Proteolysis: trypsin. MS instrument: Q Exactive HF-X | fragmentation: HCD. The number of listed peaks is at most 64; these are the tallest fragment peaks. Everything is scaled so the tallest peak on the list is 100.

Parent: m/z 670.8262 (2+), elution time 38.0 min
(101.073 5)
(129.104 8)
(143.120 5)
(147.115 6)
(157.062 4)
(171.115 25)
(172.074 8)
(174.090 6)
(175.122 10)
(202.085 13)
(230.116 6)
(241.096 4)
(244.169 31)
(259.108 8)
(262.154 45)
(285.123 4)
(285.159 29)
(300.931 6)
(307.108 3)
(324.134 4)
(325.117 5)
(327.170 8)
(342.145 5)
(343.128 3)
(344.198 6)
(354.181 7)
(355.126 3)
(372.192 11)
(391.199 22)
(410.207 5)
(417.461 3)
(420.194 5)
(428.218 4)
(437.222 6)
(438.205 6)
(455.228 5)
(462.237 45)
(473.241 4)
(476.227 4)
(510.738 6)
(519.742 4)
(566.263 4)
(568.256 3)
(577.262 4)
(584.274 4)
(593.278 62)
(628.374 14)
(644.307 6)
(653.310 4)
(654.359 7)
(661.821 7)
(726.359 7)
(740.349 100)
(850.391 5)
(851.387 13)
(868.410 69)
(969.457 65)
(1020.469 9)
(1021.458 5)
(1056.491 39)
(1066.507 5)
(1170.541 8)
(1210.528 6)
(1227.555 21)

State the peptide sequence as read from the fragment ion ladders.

Precursor at m/z 670.8262 and 2+, hence neutral mass 1339.638 Da.

y ions: C-terminus first, starting mass water plus a proton (19.018):
y1 175.122: +156.104 = R
y2 262.154: +87.032 = S
y3 391.199: +129.045 = E
y4 462.237: +71.038 = A
y5 593.278: +131.041 = M
y6 740.349: +147.071 = F
y7 868.410: +128.061 = Q
y8 969.457: +101.047 = T
y9 1056.491: +87.034 = S
y10 1170.541: +114.050 = N
y11 1227.555: +57.014 = G
Difference between MH+ and the last y ion: 113.09 = L/I

b series, read from the N-terminus, beginning at a proton (1.007):
b2 171.115: +170.108 = a gap (could be A + V, or G + L/I, in either order)
b3 285.159: +114.044 = N
b4 372.192: +87.033 = S
b5 473.241: +101.049 = T

Match = LGNSTQFMAESR, mass (calc.) = 1339.619 Da. Caveat: nothing in these steps tells L from I.

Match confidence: very high
Ion assignments:
ion	m/z
y1 +R	175.122
y2 +S	262.154
y3 +E	391.199
y4 +A	462.237
y5 +M	593.278
y6 +F	740.349
y7 +Q	868.410
y8 +T	969.457
y9 +S	1056.491
y10 +N	1170.541
y11 +G	1227.555
b2 +LG	171.115
b3 +N	285.159
b4 +S	372.192
b5 +T	473.241
y7-H2O	850.391
y7-NH3	851.387
y8-H2O++	476.227
y9-H2O++	519.742
y10-NH3++	577.262
y11-NH3	1210.528
b4-H2O	354.181
b5-H2O	455.228
b6-NH3	584.274
a2	143.120
a4	344.198
precursor-H2O++	661.821
int. GN	172.074
int. NS-CO	174.090
int. NS	202.085
int. TQ	230.116
int. GNS-H2O	241.096
int. GNS	259.108
immonium Q	101.073